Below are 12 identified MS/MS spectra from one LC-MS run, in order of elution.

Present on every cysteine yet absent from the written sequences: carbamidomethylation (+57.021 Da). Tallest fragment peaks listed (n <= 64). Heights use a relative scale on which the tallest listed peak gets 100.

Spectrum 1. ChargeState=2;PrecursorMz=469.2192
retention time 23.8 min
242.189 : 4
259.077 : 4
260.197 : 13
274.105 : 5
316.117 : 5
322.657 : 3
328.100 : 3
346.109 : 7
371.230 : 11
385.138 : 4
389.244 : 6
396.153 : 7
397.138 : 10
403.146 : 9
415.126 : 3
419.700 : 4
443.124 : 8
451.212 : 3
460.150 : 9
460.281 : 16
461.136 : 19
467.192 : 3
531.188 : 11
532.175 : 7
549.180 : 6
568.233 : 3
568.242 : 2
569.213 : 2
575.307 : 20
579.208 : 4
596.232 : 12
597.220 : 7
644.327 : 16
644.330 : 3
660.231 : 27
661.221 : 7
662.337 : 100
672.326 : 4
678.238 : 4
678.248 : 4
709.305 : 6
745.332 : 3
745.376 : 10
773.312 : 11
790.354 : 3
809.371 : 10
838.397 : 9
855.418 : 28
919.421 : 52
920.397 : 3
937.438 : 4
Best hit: QM[Oxidation]SDAELK [0.99]
Calculated mass: 936.4222 Da
Fragment annotation: 260.197 (y2), 389.244 (y3), 460.281 (y4), 575.307 (y5), 662.337 (y6), 809.371 (y7), 678.238 (b6), 242.189 (y2-H2O), 371.230 (y3-H2O), 644.327 (y6-H2O), 745.376 (y7-CH4SO), 259.077 (b2-NH3), 346.109 (b3-NH3), 460.150 (b4-H2O), 461.136 (b4-NH3), 531.188 (b5-H2O), 532.175 (b5-NH3), 660.231 (b6-H2O), 661.221 (b6-NH3), 773.312 (b7-H2O), 937.438 (prec), 274.105 (internal-SDA), 316.117 (internal-DAE), 403.146 (internal-SDAE)

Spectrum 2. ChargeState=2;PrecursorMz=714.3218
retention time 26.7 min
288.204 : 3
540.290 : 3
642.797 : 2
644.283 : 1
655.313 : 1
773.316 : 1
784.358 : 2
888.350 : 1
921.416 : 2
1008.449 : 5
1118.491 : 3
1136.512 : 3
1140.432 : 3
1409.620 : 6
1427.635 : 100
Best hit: SGFQSHEDHDLR [0.99]
Calculated mass: 1426.6226 Da
Fragment annotation: 288.204 (y2), 540.290 (y4), 655.313 (y5), 784.358 (y6), 921.416 (y7), 1008.449 (y8), 1136.512 (y9), 644.283 (b6), 773.316 (b7), 888.350 (b8), 1140.432 (b10), 1118.491 (y9-H2O), 1427.635 (prec)

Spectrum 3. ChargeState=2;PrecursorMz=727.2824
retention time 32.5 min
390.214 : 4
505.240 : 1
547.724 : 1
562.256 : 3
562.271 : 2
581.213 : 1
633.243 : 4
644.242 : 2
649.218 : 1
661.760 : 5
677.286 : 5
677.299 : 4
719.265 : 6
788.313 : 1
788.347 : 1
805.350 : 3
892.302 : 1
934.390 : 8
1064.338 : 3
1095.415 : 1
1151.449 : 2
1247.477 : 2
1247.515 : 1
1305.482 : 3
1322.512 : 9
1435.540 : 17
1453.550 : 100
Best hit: MGNGCEQDGDGWK [0.99]
Calculated mass: 1452.5398 Da
Fragment annotation: 390.214 (y3), 505.240 (y4), 562.256 (y5), 677.286 (y6), 805.350 (y7), 934.390 (y8), 547.724 (y9²⁺), 1151.449 (y10), 633.243 (y11²⁺), 1322.512 (y12), 661.760 (y12²⁺), 649.218 (b6), 892.302 (b8), 1064.338 (b10), 788.313 (y7-NH3), 1247.477 (y11-H2O), 1305.482 (y12-NH3), 1453.550 (prec)

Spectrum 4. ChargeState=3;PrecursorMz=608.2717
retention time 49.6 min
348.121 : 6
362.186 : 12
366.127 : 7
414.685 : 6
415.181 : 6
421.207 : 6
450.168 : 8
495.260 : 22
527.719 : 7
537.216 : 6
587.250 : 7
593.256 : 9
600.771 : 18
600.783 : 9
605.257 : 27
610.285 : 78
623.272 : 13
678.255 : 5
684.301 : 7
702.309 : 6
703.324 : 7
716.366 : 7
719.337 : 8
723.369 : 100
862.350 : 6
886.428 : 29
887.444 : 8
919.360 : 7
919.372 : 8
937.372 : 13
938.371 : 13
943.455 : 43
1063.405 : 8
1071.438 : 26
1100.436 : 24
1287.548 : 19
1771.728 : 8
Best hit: EKYDSPCGYLDYQGK [0.99]
Calculated mass: 1821.7880 Da
Fragment annotation: 495.260 (y4), 610.285 (y5), 723.369 (y6), 362.186 (y6²⁺), 886.428 (y7), 943.455 (y8), 600.771 (y10²⁺), 1287.548 (y11), 421.207 (b3), 623.272 (b5), 937.372 (b8), 1100.436 (b9), 593.256 (y5-NH3), 605.257 (b5-H2O), 702.309 (b6-H2O), 862.350 (b7-H2O), 919.360 (b8-H2O), 348.121 (internal-YDS-H2O), 366.127 (internal-YDS), 938.371 (b8 M+1)

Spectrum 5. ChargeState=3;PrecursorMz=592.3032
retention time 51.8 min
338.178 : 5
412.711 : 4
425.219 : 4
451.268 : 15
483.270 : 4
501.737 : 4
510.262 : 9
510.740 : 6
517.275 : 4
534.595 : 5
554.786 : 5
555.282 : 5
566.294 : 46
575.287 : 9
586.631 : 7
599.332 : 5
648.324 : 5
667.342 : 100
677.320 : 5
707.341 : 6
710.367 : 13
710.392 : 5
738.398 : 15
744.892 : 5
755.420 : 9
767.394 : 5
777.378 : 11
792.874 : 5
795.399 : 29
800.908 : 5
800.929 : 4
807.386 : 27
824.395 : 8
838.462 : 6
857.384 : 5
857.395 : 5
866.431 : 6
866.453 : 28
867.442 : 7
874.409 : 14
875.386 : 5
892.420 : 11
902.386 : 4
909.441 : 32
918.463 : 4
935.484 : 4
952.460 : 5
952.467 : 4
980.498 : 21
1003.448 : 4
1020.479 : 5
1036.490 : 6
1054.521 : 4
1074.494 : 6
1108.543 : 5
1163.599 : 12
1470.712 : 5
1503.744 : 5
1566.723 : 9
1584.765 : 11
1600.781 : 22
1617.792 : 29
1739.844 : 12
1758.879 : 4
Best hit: GVPHLYAQNQTDLYR [0.99]
Calculated mass: 1773.8798 Da
Fragment annotation: 338.178 (y2), 451.268 (y3), 566.294 (y4), 667.342 (y5), 795.399 (y6), 909.441 (y7), 738.398 (b7), 866.453 (b8), 980.498 (b9), 1108.543 (b10), 554.786 (b10²⁺), 1600.781 (b14), 892.420 (y7-NH3), 1020.479 (y8-NH3), 510.740 (y8-NH3²⁺), 1503.744 (y12-H2O), 800.908 (y13-H2O²⁺), 425.219 (b8-NH3²⁺), 838.462 (a8), 586.631 (prec-NH3³⁺), 710.367 (internal-PHLYAQ), 555.282 (b10²⁺ M+1)

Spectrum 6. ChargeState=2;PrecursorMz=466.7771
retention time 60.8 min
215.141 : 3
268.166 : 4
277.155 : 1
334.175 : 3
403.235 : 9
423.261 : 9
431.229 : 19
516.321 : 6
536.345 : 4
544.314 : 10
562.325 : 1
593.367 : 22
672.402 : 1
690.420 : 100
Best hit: EIPGIYIK [0.99]
Calculated mass: 931.5379 Da
Fragment annotation: 423.261 (y3), 536.345 (y4), 593.367 (y5), 690.420 (y6), 215.141 (a2), 268.166 (internal-IPG), 277.155 (internal-IY), 334.175 (internal-GIY), 431.229 (internal-PGIY), 544.314 (internal-PGIYI)

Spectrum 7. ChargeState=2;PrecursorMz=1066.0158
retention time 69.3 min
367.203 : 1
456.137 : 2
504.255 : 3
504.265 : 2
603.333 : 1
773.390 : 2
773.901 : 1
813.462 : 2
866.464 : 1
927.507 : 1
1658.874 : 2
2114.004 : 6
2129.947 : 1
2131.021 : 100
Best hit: GDNDALGFANSAANPLVHYGK [0.90]
Calculated mass: 2130.0130 Da
Fragment annotation: 367.203 (y3), 504.255 (y4), 603.333 (y5), 813.462 (y7), 927.507 (y8), 773.390 (y15²⁺), 1658.874 (y16), 456.137 (b5-NH3), 2131.021 (prec)

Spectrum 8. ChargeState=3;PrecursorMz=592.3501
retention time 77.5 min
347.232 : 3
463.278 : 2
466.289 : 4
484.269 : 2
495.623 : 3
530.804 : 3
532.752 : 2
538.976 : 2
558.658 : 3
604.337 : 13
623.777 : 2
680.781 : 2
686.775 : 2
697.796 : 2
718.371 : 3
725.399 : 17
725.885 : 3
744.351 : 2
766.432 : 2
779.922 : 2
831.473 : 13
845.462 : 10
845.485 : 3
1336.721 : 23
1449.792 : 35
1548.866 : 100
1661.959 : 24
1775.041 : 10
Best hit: LLVLEFSKPSSNLLSK [0.99]
Calculated mass: 1774.0240 Da
Fragment annotation: 347.232 (y3), 845.462 (y8), 530.804 (y10²⁺), 604.337 (y11²⁺), 1336.721 (y12), 1449.792 (y13), 725.399 (y13²⁺), 1548.866 (y14), 1661.959 (y15), 831.473 (y15²⁺), 766.432 (y14-NH3²⁺), 1775.041 (prec)

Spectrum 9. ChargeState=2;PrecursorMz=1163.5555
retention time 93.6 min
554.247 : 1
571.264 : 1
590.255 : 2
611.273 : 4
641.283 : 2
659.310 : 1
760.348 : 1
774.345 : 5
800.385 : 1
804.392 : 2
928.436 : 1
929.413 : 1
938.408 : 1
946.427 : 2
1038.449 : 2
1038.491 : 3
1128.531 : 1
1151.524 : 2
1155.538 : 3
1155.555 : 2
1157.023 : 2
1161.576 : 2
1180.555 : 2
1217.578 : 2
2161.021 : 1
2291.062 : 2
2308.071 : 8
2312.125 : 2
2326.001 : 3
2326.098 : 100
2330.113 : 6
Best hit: QVDDLTQFEVLTYYSDSFR [0.90]
Calculated mass: 2325.0801 Da
Fragment annotation: 611.273 (y5), 774.345 (y6), 1038.449 (y8), 1151.524 (y9), 571.264 (b5), 800.385 (b7), 554.247 (b5-NH3), 929.413 (b8-H2O)

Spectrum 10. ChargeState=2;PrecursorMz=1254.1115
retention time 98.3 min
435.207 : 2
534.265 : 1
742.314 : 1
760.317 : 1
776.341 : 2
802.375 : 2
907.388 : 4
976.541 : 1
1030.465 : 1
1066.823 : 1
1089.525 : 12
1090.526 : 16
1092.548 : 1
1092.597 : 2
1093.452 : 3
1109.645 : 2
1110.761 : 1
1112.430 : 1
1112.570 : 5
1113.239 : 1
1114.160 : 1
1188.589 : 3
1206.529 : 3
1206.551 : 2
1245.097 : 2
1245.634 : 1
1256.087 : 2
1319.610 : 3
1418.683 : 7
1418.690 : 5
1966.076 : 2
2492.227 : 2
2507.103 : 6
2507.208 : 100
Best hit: LAGMEEEFGEILVPTEEVVEMR [0.90]
Calculated mass: 2506.1971 Da
Fragment annotation: 435.207 (y3), 534.265 (y4), 1089.525 (y9), 1188.589 (y10), 760.317 (b7), 907.388 (b8), 1093.452 (b10), 1206.529 (b11), 1319.610 (b12), 1418.690 (b13), 742.314 (b7-H2O), 1245.097 (prec-H2O²⁺), 2507.208 (prec), 1090.526 (y9 M+1)

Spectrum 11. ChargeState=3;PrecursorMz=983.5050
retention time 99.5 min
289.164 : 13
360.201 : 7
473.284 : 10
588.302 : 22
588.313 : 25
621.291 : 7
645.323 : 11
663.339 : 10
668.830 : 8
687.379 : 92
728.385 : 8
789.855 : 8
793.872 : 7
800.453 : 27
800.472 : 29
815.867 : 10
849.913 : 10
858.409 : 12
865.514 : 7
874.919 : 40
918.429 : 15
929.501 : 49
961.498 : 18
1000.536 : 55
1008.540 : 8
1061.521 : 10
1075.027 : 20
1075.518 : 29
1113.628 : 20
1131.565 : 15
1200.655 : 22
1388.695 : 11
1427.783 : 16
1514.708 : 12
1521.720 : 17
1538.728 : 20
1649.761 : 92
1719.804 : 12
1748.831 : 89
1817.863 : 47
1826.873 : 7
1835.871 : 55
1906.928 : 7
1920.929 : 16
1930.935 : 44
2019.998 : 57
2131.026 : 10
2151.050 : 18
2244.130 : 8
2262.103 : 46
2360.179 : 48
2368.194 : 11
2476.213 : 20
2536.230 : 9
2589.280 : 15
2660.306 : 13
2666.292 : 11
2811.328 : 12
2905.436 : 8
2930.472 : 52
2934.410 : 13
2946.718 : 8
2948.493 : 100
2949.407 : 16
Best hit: AVLESYYQHMLGEQVSLAELVDLANR [0.99]
Calculated mass: 2947.4750 Da
Fragment annotation: 289.164 (y2), 360.201 (y3), 473.284 (y4), 588.313 (y5), 687.379 (y6), 800.453 (y7), 929.501 (y8), 1000.536 (y9), 1113.628 (y10), 1200.655 (y11), 1427.783 (y13), 2536.230 (y22), 663.339 (b6), 1521.720 (b13), 1649.761 (b14), 1748.831 (b15), 874.919 (b15²⁺), 1835.871 (b16), 918.429 (b16²⁺), 2019.998 (b18), 1075.027 (b19²⁺), 2262.103 (b20), 1131.565 (b20²⁺), 2476.213 (b22), 2589.280 (b23), 2660.306 (b24), 645.323 (b6-H2O), 1817.863 (b16-H2O), 1930.935 (b17-H2O), 2131.026 (b19-H2O), 2244.130 (b20-H2O), 2948.493 (prec)

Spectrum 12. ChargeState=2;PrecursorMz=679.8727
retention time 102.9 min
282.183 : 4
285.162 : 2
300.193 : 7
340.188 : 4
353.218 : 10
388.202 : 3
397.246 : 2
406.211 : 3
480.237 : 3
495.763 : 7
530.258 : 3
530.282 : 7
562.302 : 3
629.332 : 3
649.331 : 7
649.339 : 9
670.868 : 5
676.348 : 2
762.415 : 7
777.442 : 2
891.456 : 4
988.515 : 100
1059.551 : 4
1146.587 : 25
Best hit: IVSAPELSGVQMK [0.99]
Calculated mass: 1357.7275 Da
Fragment annotation: 406.211 (y3), 562.302 (y5), 649.331 (y6), 762.415 (y7), 891.456 (y8), 988.515 (y9), 1059.551 (y10), 530.282 (y10²⁺), 1146.587 (y11), 300.193 (b3), 388.202 (y3-H2O), 282.183 (b3-H2O), 353.218 (b4-H2O), 670.868 (prec-H2O²⁺), 340.188 (internal-PEL)

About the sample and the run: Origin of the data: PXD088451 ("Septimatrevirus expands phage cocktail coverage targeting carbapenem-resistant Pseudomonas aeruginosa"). The proteins had been digested by trypsin. Instrument | timsTOF HT.